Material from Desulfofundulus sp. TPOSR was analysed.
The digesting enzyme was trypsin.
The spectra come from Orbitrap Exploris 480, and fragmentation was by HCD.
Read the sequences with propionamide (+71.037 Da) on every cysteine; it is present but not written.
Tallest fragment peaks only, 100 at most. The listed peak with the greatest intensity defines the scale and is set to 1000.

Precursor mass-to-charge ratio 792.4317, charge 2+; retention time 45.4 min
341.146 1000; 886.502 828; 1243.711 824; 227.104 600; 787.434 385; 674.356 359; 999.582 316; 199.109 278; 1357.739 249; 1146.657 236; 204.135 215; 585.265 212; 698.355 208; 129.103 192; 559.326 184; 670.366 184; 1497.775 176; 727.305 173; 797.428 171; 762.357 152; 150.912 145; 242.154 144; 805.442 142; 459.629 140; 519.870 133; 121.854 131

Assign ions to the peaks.
y1-H2O = 129.10, a2 = 199.11, y2 = 204.14, b2 = 227.10, b3 = 341.15, y6 = 559.33, b5 = 585.27, y13-H2O++ = 670.37, y7 = 674.36, b6 = 698.36, y8 = 787.43, b7 = 797.43, y9 = 886.50, y10 = 999.58, y11 = 1146.66, y12 = 1243.71, y13 = 1357.74

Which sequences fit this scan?
PENPFIVLDQAGVGK 99%

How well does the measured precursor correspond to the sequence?
From the calculated m/z, 792.4250, an error of +8.4 ppm follows.

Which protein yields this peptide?
Pyruvate, phosphate dikinase (SAMN02745219_00017, A0A1M6A5N3, Desulfofundulus thermosubterraneus), residues 802 to 816.

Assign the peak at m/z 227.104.
mz=227.104; ion=b2; description=the first 2 residues (PE), charge 1+